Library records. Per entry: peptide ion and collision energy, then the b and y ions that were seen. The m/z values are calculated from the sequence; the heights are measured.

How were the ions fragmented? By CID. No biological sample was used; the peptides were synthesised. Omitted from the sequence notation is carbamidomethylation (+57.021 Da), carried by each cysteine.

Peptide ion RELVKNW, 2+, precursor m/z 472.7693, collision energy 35
205.097 80 y(1)
273.655 30 y(4)²⁺
286.151 50 b(2)
313.703 50 b(5)²⁺
319.140 280 y(2)
370.724 270 b(6)²⁺
394.719 50 y(6)²⁺
399.235 50 b(3)
447.235 110 y(3)
498.303 300 b(4)
546.303 20 y(4)
626.398 999 b(5)
659.388 20 y(5)
740.441 130 b(6)
788.430 10 y(6)

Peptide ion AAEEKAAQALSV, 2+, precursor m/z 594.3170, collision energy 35
205.118 240 y(2)
272.124 40 b(3)
300.653 10 b(6)²⁺
318.202 40 y(3)
389.239 120 y(4)
400.201 30 b(8)²⁺
401.167 40 b(4)
435.719 230 b(9)²⁺
458.759 10 y(9)²⁺
492.261 410 b(10)²⁺
517.298 190 y(5)
523.280 180 y(10)²⁺
529.262 150 b(5)
535.777 999 b(11)²⁺
558.798 50 y(11)²⁺
600.299 30 b(6)
659.372 90 y(7)
671.336 240 b(7)
787.467 40 y(8)
799.394 330 b(8)
870.432 290 b(9)
916.510 30 y(9)
983.516 809 b(10)
1045.552 20 y(10)
1070.548 20 b(11)

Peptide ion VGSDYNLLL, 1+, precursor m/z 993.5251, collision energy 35
472.313 30 y(4)
522.219 20 b(5)
635.376 30 y(5)
636.262 80 b(6)
749.346 460 b(7)
750.403 30 y(6)
837.435 20 y(7)
862.430 999 b(8)
894.457 30 y(8)

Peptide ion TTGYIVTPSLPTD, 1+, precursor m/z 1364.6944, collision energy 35
445.229 20 y(4)
536.271 20 b(5)
629.314 589 y(6)
635.340 40 b(6)
730.362 310 y(7)
736.388 70 b(7)
829.430 70 y(8)
833.440 70 b(8)
920.472 90 b(9)
942.514 20 y(9)
1033.556 999 b(10)
1105.578 10 y(10)
1130.609 20 b(11)
1162.599 40 y(11)
1231.657 60 b(12)

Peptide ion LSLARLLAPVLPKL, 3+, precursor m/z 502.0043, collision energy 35
201.123 50 b(2)
260.197 10 y(2)
314.207 10 b(3)
327.719 20 b(6)²⁺
333.731 999 y(6)²⁺
357.250 70 y(3)
369.250 180 y(7)²⁺
384.261 120 b(7)²⁺
385.245 30 b(4)
419.779 290 b(8)²⁺
425.792 20 y(8)²⁺
468.305 60 b(9)²⁺
470.334 120 y(4)
482.334 20 y(9)²⁺
517.840 40 b(10)²⁺
541.346 20 b(5)
560.384 40 y(10)²⁺
569.402 60 y(5)
574.382 50 b(11)²⁺
595.903 130 y(11)²⁺
622.908 20 b(12)²⁺
652.445 589 y(12)²⁺
654.430 50 b(6)
666.455 440 y(6)
686.956 70 b(13)²⁺
695.961 240 y(13)²⁺
737.492 140 y(7)
767.514 90 b(7)
838.551 360 b(8)